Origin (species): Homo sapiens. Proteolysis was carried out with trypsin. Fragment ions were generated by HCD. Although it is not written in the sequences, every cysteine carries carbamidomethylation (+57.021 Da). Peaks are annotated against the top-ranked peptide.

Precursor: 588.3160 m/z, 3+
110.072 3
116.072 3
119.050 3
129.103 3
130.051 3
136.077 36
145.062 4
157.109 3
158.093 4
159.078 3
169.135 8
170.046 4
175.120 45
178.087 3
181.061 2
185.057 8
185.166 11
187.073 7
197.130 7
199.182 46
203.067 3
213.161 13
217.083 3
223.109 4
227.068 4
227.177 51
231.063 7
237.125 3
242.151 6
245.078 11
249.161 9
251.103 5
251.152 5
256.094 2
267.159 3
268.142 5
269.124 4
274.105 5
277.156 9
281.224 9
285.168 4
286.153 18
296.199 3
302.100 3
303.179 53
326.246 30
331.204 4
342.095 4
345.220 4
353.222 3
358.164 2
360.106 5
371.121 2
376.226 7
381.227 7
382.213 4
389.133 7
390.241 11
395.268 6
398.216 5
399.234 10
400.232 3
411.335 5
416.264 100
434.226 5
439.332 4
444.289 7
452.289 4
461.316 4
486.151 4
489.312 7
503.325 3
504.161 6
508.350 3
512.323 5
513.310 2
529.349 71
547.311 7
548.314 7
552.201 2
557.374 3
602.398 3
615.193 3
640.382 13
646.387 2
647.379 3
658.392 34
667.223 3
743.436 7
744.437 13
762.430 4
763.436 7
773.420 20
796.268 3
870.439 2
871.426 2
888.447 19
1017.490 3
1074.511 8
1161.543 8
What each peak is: 175.120 y1 +R; 303.179 y2 +Q; 416.264 y3 +L; 529.349 y4 +L; 658.392 y5 +E; 773.420 y6 +D; 888.447 y7 +D; 1017.490 y8 +E; 1074.511 y9 +G; 1161.543 y10 +S; 227.177 b2 +LL; 326.246 b3 +V; 439.332 b4 +L; 602.398 b5 +Y; 157.109 y1-H2O; 158.093 y1-NH3; 285.168 y2-H2O; 286.153 y2-NH3; 399.234 y3-NH3; 512.323 y4-NH3; 640.382 y5-H2O; 870.439 y7-H2O; 871.426 y7-NH3; 199.182 a2; 411.335 a4; 145.062 SG internal; 159.078 GE-CO internal; 185.166 LV-CO internal; 187.073 GE internal; 203.067 DD-CO internal; 213.161 LV internal; 217.083 ED-CO internal; 223.109 YS-CO internal; 227.068 ED-H2O internal; 231.063 DD internal; 242.151 LQ internal; 245.078 ED internal; 249.161 LY-CO internal; 251.103 YS internal; 256.094 SGE-H2O internal; 274.105 SGE internal; 277.156 LY internal; 302.100 GED internal; 342.095 EDD-H2O internal; 358.164 DEL internal; 360.106 EDD internal; 376.226 VLY internal; 389.133 SGED internal; 489.312 LVLY internal; 136.077 imm Y
Peptide call: LLVLYSGEDDELLQR
Reliability: firm, 99%
PTMs: none
Matched intensity: 77%
Bond coverage: 13 of 14
From protein: Protein unc-45 homolog A (UNC45A, Q9H3U1)
Protein positions: 822-836
Species: Homo sapiens
Precursor neutral mass: 1761.926 Da
Order not fixed by the main ion series: none